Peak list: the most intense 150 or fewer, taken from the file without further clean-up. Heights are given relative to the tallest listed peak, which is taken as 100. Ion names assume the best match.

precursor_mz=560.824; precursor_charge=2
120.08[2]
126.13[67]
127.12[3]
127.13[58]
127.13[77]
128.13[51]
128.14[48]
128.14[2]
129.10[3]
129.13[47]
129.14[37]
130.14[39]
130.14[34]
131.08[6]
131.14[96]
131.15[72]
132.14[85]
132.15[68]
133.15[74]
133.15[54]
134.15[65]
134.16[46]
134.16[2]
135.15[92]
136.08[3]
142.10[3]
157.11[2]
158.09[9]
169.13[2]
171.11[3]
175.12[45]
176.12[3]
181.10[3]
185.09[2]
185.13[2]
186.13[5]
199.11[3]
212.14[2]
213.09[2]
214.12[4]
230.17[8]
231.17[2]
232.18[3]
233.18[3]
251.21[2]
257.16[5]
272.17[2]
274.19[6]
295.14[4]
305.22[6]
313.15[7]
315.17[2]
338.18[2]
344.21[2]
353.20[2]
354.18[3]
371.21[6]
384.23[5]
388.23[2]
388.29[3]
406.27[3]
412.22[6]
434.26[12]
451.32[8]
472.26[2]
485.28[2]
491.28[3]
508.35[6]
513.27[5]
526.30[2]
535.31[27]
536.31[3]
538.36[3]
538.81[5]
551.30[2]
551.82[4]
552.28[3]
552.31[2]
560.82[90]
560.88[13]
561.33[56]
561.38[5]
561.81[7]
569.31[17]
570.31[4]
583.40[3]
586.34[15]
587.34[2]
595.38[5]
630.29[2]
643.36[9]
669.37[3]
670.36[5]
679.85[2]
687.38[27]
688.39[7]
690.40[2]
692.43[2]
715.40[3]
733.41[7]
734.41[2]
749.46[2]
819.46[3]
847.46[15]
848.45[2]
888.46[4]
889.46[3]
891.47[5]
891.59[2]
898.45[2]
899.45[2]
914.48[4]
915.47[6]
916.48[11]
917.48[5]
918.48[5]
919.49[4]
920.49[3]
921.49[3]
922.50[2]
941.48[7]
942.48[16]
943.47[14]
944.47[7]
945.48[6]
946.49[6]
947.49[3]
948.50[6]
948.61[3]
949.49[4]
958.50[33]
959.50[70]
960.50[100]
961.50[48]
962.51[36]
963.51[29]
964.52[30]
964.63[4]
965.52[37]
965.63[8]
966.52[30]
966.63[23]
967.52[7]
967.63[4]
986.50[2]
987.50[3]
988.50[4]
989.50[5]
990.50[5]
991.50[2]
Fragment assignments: 175.12 y1 +R, 274.19 y2 +V, 388.23 y3 +N, 586.34 y5 +PT, 687.38 y6 +T, 434.26 b1 +[TMTpro]-E, 535.31 b2 +T, 733.41 b4 +PT, 847.46 b5 +N, 157.11 y1-H2O, 158.09 y1-NH3, 257.16 y2-NH3, 371.21 y3-NH3, 472.26 y4-NH3, 569.31 y5-NH3, 669.37 y6-H2O, 670.36 y6-NH3, 715.40 b4-H2O, 406.27 a1, 819.46 a5, 551.82 parent-H2O^2+, 552.31 parent-NH3^2+, 560.82 parent^2+, 295.14 internal PTN-H2O, 313.15 internal PTN, 315.17 internal TNV, 412.22 internal PTNV, 305.22 cleaved tag, 126.13 reporter ion, 127.12 reporter ion, 127.13 reporter ion, 127.13 reporter ion, 128.13 reporter ion, 128.14 reporter ion, 128.14 reporter ion, 129.13 reporter ion, 129.14 reporter ion, 130.14 reporter ion, 130.14 reporter ion, 131.14 reporter ion, 131.15 reporter ion, 132.14 reporter ion, 132.15 reporter ion, 133.15 reporter ion, 133.15 reporter ion, 134.15 reporter ion, 134.16 reporter ion, 134.16 reporter ion, 135.15 reporter ion, 176.12 y1 isotope, 536.31 b2 isotope, 561.33 parent^2+ isotope, 570.31 y5-NH3 isotope, 587.34 y5 isotope, 688.39 y6 isotope, 734.41 b4 isotope, 848.45 b5 isotope
Candidates:
  [TMTpro]-ETPTNVR [98%]
Explained intensity: 66% | Bond coverage: 5 of 6 | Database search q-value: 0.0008 | Species: Mus musculus

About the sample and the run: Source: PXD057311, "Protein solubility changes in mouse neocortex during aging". Sample: Mus musculus. Conditions of this sample: run type: fraction series; material: neocortex; fraction: basic pH fraction 30. Proteins were subjected to digestion with trypsin. Fragment spectra were generated by HCD and measured on Orbitrap Exploris 480.